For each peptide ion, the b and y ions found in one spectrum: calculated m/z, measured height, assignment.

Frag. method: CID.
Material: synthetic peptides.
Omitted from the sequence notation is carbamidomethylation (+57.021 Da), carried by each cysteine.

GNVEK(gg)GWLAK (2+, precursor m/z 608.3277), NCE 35
```text
172.072 | 2% b2
218.150 | 18% y2
271.140 | 11% b3
331.234 | 27% y3
400.183 | 10% b4
408.740 | 2% y6++
473.261 | 9% y7++
499.756 | 1% b8++
517.313 | 21% y4
522.795 | 92% y8++
535.275 | 4% b9++
574.335 | 100% y5
579.817 | 21% y9++
642.321 | 32% b5
699.342 | 9% b6
816.473 | 62% y6
885.421 | 19% b7
945.515 | 65% y7
998.505 | 30% b8
1044.584 | 9% y8
1069.542 | 30% b9
```

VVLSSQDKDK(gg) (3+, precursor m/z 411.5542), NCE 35
```text
199.144 | 13% b2
261.156 | 2% y1
312.228 | 2% b3
374.185 | 1% y5++
399.260 | 5% b4
417.701 | 3% y6++
429.240 | 2% b8++
461.217 | 12% y7++
486.292 | 1% b5
517.759 | 100% y8++
567.293 | 4% y9++
619.305 | 2% y4
```

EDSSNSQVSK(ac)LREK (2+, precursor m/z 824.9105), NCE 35
```text
432.257 | 10% y3
515.306 | 2% y8++
533.184 | 2% b5
545.341 | 10% y4
558.822 | 4% y9++
615.844 | 4% y10++
620.216 | 1% b6
659.360 | 7% y11++
702.876 | 100% y12++
715.446 | 9% y5
748.274 | 2% b7
751.858 | 3% b13++
760.389 | 13% y13++
802.478 | 38% y6
847.343 | 1% b8
901.547 | 18% y7
1029.605 | 6% y8
1104.480 | 1% b10
1116.637 | 8% y9
1217.564 | 1% b11
1230.680 | 3% y10
1317.712 | 1% y11
1373.666 | 4% b12
1502.708 | 4% b13
```

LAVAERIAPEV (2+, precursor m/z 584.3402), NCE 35
```text
185.128 | 2% b2
247.129 | 2% y2
284.197 | 1% b3
344.182 | 62% y3
355.234 | 2% b4
377.235 | 1% b7++
415.219 | 6% y4
442.745 | 1% y8++
461.279 | 5% b9++
484.277 | 2% b5
492.280 | 24% y9++
525.801 | 16% b10++
528.303 | 8% y5
640.378 | 4% b6
684.404 | 2% y6
753.462 | 8% b7
813.446 | 3% y7
824.499 | 100% b8
884.484 | 6% y8
921.552 | 2% b9
983.552 | 5% y9
1050.594 | 2% b10
```

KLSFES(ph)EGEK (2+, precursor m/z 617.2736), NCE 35
```text
242.186 | 31% b2
276.155 | 38% y2
303.168 | 2% b5++
315.113 | 5% y5++
329.218 | 13% b3
333.177 | 49% y3
379.634 | 5% y6++
386.667 | 4% b6++
451.189 | 9% b7++
453.168 | 28% y7++
462.219 | 53% y4
476.287 | 23% b4
479.700 | 7% b8++
496.684 | 4% y8++
544.221 | 15% b9++
553.226 | 69% y9++
605.329 | 74% b5
629.218 | 30% y5
758.260 | 14% y6
772.328 | 7% b6
901.370 | 13% b7
905.329 | 22% y7
958.392 | 10% b8
992.361 | 100% y8
1087.434 | 40% b9
1105.445 | 73% y9
```

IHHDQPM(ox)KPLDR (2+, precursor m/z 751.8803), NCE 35
```text
251.150 | 13% b2
388.209 | 8% b3
500.283 | 23% y4
503.236 | 28% b4
626.809 | 100% y10++
628.378 | 25% y5
631.295 | 23% b5
695.338 | 17% y11++
872.466 | 28% y7
875.383 | 4% b7
1000.524 | 30% y8
1003.478 | 9% b8
1115.551 | 15% y9
1252.610 | 15% y10
1328.642 | 19% b11
```

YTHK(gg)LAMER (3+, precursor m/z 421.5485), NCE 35
```text
175.119 | 9% y1
218.105 | 3% y3++
253.623 | 3% y4++
265.118 | 11% b2
304.162 | 19% y2
310.165 | 8% y5++
322.661 | 21% b4++
379.203 | 89% b5++
402.177 | 20% b3
414.722 | 84% b6++
431.234 | 31% y6++
435.202 | 77% y3
480.242 | 10% b7++
499.764 | 73% y7++
506.239 | 100% y4
544.763 | 8% b8++
550.287 | 63% y8++
619.323 | 20% y5
644.315 | 6% b4
757.399 | 3% b5
828.436 | 2% b6
861.461 | 1% y6
```

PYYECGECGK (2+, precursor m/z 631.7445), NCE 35
```text
204.134 | 2% y2
261.123 | 21% b2
364.165 | 10% y3
424.187 | 12% b3
493.208 | 3% y4
501.686 | 4% y8++
550.229 | 20% y5
553.229 | 15% b4
583.218 | 6% y9++
710.260 | 31% y6
713.260 | 6% b5
770.281 | 3% b6
839.302 | 35% y7
899.324 | 7% b7
1002.366 | 100% y8
1059.355 | 4% b8
1116.376 | 3% b9
1165.429 | 17% y9
```

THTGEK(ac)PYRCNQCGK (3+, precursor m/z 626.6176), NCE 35
```text
239.114 | 18% b2
303.637 | 1% y5++
340.162 | 3% b3
526.226 | 2% b5
543.234 | 3% y8++
591.761 | 11% y9++
606.266 | 15% y5
676.814 | 10% y10++
696.331 | 1% b6
741.335 | 2% y11++
769.846 | 57% y12++
820.369 | 100% y13++
866.370 | 3% b14++
```

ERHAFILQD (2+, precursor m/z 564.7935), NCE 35
```text
262.103 | 19% y2
286.151 | 4% b2
321.161 | 2% b5++
375.187 | 23% y3
377.703 | 14% b6++
423.210 | 4% b3
434.245 | 31% b7++
488.271 | 12% y4
494.247 | 13% b4
498.275 | 100% b8++
500.272 | 7% y8++
635.340 | 10% y5
641.315 | 25% b5
706.377 | 2% y6
754.399 | 73% b6
843.436 | 7% y7
867.484 | 57% b7
```

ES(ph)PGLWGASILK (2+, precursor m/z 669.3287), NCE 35
```text
260.197 | 7% y2
297.048 | 6% b2
373.281 | 5% y3
451.122 | 1% b4
460.313 | 21% y4
521.308 | 51% y10++
531.350 | 8% y5
564.207 | 6% b5
588.372 | 100% y6
604.807 | 2% y11++
750.286 | 2% b6
774.451 | 98% y7
887.535 | 5% y8
944.556 | 7% y9
1041.609 | 21% y10
1191.545 | 2% b11
```

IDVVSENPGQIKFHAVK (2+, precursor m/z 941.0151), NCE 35
```text
317.218 | 5% y3
328.187 | 11% b3
427.255 | 10% b4
454.277 | 10% y4
485.795 | 2% y8++
514.287 | 3% b5
562.832 | 7% y10++
601.346 | 17% y5
619.854 | 10% y11++
640.846 | 4% b12++
643.330 | 6% b6
684.375 | 5% y12++
714.380 | 2% b13++
727.891 | 34% y13++
729.441 | 28% y6
757.373 | 18% b7
777.425 | 16% y14++
782.910 | 12% b14++
818.428 | 51% b15++
826.960 | 97% y15++
842.525 | 18% y7
854.425 | 15% b8
867.962 | 62% b16++
884.473 | 8% y16++
911.447 | 11% b9
970.583 | 5% y8
1027.605 | 9% y9
1039.505 | 9% b10
1124.657 | 100% y10
1152.589 | 12% b11
1238.700 | 41% y11
1280.684 | 4% b12
1367.743 | 12% y12
1427.753 | 12% b13
1454.775 | 22% y13
1553.844 | 2% y14
1564.812 | 9% b14
1635.849 | 4% b15
1734.917 | 2% b16
```

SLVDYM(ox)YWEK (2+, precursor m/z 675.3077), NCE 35
```text
201.123 | 11% b2
276.155 | 5% y2
300.192 | 12% b3
415.219 | 9% b4
462.235 | 13% y3
468.202 | 1% y6++
525.716 | 1% y7++
575.250 | 100% y8++
578.282 | 7% b5
625.298 | 18% y4
631.792 | 4% y9++
725.317 | 8% b6
772.333 | 19% y5
888.381 | 8% b7
935.397 | 29% y6
1050.424 | 89% y7
1074.460 | 9% b8
1149.492 | 68% y8
1203.503 | 14% b9
```